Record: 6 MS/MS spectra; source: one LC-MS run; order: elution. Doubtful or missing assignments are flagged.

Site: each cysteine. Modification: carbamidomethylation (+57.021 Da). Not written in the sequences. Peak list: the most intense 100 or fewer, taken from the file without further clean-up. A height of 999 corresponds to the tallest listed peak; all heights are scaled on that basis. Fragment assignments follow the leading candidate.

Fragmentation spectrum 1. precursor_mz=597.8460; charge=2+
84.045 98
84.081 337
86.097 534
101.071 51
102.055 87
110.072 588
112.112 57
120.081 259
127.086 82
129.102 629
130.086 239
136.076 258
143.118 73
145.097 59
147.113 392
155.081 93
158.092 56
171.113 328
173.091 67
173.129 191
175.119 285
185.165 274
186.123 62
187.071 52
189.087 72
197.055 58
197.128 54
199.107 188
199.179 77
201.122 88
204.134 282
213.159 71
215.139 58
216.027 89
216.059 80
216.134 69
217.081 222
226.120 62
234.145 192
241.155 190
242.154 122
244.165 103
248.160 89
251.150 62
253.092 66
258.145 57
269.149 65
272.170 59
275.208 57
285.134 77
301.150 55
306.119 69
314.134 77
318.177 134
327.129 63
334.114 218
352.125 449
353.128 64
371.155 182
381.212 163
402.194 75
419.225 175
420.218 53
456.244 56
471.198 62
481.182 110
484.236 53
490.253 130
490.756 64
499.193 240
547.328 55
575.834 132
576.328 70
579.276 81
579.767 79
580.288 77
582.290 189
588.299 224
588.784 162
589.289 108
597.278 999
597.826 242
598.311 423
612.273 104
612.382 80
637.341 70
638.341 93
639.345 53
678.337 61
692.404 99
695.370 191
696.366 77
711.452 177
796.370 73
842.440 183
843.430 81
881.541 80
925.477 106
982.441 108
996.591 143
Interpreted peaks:
147.113 y1
275.208 y2
612.382 y5
711.452 y6
996.591 y9
199.107 b2
314.134 b3
371.155 b4
484.236 b5
129.102 y1-H2O
130.086 y1-NH3
171.113 a2
456.244 a5
84.081 imm(K-NH3)
86.097 imm(L/I)
110.072 imm(H)
Peptide: [Delta:H(2)C(2)]-TADGIVSHLKK
Posterior probability: 0.55
Could also be: something else, probability 0.45

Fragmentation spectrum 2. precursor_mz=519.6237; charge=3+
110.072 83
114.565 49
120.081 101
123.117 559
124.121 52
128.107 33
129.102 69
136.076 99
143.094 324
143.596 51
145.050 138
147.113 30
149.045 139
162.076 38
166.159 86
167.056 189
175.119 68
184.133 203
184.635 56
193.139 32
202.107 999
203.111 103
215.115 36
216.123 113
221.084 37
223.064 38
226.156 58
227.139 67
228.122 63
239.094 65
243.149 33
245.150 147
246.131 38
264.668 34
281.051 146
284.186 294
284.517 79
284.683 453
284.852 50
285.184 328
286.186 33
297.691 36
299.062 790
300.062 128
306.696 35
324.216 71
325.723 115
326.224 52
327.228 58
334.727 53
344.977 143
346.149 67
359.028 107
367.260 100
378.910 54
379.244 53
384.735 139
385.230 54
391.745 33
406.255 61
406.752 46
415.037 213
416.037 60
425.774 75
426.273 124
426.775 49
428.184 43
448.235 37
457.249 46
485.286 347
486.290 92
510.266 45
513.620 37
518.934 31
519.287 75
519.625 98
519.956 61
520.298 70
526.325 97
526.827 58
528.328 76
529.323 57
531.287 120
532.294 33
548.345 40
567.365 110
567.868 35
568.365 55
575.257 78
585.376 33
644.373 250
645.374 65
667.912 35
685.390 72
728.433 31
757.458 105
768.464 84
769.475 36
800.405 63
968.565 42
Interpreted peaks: -
Peptide: unknown

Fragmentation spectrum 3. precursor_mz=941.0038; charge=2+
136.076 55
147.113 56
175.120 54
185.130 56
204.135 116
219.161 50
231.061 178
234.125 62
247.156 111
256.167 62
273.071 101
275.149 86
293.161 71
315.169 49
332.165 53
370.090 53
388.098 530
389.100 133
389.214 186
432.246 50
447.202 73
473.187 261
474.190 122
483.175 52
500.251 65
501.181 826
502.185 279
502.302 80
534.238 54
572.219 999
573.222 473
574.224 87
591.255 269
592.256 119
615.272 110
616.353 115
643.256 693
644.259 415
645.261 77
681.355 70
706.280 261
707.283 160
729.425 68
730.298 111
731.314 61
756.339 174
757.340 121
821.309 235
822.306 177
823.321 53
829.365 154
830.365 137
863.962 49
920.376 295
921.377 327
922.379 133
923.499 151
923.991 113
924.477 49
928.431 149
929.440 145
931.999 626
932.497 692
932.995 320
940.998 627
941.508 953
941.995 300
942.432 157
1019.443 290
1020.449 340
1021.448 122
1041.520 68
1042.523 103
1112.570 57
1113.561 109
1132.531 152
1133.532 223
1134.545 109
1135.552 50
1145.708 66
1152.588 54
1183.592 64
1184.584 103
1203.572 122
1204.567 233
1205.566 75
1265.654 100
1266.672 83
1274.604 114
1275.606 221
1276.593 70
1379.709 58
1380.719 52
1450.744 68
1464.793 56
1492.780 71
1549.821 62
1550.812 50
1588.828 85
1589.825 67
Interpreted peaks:
147.113 y1
204.135 y2
389.214 y4
502.302 y5
729.425 y7
1588.828 y14
293.161 b2
1152.588 b9
1265.654 b10
1379.709 b11
1492.780 b12
1549.821 b13
315.169 y3-NH3
275.149 b2-H2O
681.355 b11-H2O^2
1464.793 a12
931.999 parent-H2O^2
940.998 parent^2
932.497 parent-H2O^2 13C
932.995 parent-H2O^2 13C2
1380.719 b11 13C
1550.812 b13 13C
1589.825 y14 13C
Peptide: [Acetyl]-IHNDVDRFLINLGQGK
Posterior probability: 0.75
Could also be: something else, probability 0.25

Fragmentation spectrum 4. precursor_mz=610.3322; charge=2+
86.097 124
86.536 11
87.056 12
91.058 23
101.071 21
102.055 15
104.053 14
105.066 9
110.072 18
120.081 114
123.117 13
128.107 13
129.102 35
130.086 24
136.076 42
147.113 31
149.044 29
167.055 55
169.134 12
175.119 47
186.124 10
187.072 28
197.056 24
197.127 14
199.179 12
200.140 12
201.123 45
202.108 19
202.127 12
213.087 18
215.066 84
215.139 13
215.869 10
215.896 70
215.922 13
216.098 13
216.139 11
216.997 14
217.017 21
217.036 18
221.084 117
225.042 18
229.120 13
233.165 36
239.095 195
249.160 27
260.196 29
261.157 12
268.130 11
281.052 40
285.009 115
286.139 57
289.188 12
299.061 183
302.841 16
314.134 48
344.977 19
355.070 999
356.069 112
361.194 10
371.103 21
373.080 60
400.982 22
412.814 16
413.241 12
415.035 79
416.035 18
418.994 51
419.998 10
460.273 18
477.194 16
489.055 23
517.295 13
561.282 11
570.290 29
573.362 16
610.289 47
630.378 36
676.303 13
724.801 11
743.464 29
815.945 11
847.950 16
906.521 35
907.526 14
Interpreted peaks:
147.113 y1
289.188 y3
517.295 y5
630.378 y6
743.464 y7
906.521 y8
215.066 b2
314.134 b3
477.194 b4
129.102 y1-H2O
130.086 y1-NH3
200.140 y2-H2O
201.123 y2-NH3
197.056 b2-H2O
187.072 a2
286.139 a3
86.097 imm(L/I)
136.076 imm(Y)
202.127 y2-NH3 13C
907.526 y8 13C
Peptide: [Acetyl]-DGVYILDLAAK
Posterior probability: 0.70
Could also be: something else, probability 0.30

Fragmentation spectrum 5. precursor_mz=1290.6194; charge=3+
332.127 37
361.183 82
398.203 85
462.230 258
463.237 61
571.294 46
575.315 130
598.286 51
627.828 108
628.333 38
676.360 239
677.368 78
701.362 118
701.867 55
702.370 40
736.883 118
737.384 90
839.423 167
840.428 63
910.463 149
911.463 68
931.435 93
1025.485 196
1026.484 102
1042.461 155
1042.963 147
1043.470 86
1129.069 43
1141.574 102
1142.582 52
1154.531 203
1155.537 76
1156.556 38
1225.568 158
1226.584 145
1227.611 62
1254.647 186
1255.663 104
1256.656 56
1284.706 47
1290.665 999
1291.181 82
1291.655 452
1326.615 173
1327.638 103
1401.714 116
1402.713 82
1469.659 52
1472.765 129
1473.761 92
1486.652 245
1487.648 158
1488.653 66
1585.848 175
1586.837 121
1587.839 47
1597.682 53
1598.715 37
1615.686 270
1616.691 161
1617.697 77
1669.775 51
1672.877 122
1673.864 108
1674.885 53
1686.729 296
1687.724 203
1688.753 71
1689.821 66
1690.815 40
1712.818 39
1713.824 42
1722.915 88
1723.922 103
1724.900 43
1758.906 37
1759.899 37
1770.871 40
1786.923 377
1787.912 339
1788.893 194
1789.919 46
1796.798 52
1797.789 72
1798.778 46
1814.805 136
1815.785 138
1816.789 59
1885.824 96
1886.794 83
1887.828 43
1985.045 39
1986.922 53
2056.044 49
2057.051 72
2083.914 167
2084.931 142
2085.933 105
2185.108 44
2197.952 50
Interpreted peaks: -
Peptide: no reliable match

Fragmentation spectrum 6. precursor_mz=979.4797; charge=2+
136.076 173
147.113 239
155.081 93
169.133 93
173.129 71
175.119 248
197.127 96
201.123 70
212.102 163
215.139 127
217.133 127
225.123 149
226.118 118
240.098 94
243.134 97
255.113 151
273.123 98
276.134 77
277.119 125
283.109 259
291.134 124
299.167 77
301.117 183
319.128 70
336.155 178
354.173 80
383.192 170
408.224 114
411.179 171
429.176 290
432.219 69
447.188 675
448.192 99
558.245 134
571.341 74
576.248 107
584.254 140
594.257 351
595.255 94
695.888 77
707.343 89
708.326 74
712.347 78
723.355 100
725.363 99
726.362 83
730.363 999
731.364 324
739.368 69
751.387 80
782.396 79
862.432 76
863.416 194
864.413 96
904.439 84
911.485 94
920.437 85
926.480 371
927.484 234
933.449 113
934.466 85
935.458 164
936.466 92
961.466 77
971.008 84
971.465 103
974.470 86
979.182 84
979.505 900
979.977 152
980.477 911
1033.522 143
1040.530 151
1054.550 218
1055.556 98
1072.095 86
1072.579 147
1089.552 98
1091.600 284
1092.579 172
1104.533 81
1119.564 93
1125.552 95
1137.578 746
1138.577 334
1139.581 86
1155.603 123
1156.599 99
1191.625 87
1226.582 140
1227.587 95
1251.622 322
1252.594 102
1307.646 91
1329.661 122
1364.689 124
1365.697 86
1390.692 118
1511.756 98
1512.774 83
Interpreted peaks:
147.113 y1
730.363 y6
926.480 y8
1040.530 y9
1137.578 y10
1251.622 y11
1364.689 y12
1511.756 y13
319.128 b2
447.188 b3
594.257 b4
707.343 b5
712.347 y6-H2O
1119.564 y10-H2O
301.117 b2-H2O
429.176 b3-H2O
576.248 b4-H2O
1307.646 b11-H2O
291.134 a2
408.224 int. PNPV
584.254 int. PEDLE
448.192 b3 13C
595.255 b4 13C
731.364 y6 13C
927.484 y8 13C
1138.577 y10 13C
1139.581 y10 13C2
1365.697 y12 13C
Peptide: [Acetyl]-EFQFLNPNPVPEDLEK
Posterior probability: 0.85
Could also be: something else, probability 0.15
Precursor mass error: -1.1 ppm | Explained intensity: 40%

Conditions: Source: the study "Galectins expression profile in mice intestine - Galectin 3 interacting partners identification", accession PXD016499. This sample is of Mus musculus origin. Conditions of this sample: strain: C57BL/6; material: jejunum enterocytes. Proteolysis: trypsin. MS/MS fragmentation: HCD.